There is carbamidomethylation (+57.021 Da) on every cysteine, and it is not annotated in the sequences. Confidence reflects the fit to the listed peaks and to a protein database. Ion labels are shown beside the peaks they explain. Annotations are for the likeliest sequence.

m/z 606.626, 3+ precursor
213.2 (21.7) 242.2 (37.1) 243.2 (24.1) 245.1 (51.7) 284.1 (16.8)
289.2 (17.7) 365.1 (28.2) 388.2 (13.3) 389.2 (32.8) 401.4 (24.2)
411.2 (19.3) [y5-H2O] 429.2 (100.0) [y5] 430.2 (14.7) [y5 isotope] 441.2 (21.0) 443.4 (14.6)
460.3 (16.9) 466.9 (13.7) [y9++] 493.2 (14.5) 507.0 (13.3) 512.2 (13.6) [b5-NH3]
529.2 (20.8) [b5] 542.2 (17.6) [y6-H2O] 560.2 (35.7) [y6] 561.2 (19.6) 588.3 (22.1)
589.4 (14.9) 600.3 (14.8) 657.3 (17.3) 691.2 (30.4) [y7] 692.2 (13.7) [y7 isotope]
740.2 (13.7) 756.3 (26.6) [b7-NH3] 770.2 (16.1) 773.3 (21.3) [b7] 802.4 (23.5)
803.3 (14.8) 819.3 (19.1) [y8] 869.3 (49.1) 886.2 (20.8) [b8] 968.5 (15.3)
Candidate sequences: {"NM(ox)GPLDELLQMMPGAGK": "strong, 90%"}
PTMs: oxidation on M2; Formula: C76H128N20O25S3; Explained intensity: 39%; Cleavages seen: 7 of 16; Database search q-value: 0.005; Organism: Bacillus subtilis; Observed mass: 1816.856 Da; Residues the ladder does not order: N1-L5, D6-E7, P13-K17

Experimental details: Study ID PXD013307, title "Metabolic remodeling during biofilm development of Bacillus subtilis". The sample originates from Bacillus subtilis subsp. subtilis NCIB 3610 = ATCC 6051 = DSM 10. The sample: strain: NCIB 3610; material: pellicle biofilm cells; time: 32 h. The proteins had been digested by trypsin. Acquired with HCD fragmentation. Fragments were measured at unit resolution, so match them within 0.5 m/z.